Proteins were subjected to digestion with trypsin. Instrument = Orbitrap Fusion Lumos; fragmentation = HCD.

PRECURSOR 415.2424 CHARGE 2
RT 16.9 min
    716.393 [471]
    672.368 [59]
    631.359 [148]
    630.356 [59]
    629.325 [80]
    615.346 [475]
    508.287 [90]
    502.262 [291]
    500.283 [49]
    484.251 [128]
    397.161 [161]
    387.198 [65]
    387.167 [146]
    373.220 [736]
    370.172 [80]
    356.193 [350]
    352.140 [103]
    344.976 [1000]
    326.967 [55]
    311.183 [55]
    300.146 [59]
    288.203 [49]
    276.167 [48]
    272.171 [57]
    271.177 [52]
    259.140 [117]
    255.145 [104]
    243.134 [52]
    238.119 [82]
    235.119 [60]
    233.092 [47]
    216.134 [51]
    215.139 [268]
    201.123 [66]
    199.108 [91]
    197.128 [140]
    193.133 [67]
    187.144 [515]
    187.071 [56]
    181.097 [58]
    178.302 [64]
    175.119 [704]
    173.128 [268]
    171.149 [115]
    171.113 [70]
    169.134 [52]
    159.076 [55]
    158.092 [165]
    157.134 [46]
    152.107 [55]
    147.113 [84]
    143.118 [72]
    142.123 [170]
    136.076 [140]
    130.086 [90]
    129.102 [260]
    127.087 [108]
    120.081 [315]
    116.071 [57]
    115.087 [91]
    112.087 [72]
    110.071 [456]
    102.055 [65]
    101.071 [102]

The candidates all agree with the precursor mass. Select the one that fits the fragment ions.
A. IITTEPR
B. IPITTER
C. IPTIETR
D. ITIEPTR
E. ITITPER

Selected: D, ITIEPTR. Matches among the b and y ions: 4 for A, 2 for B, 3 for C, 7 for D and 5 for E.

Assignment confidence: 99%
Ion assignments:
mz,ion
175.119,y1 +R
276.167,y2 +T
373.220,y3 +P
502.262,y4 +E
615.346,y5 +I
716.393,y6 +T
215.139,b2 +IT
158.092,y1-NH3
259.140,y2-NH3
356.193,y3-NH3
484.251,y4-H2O
197.128,b2-H2O
187.144,a2
171.113,int PT-CO
181.097,int PT-H2O
199.108,int PT
243.134,int IE
102.055,imm. E
112.087,imm. R-NH3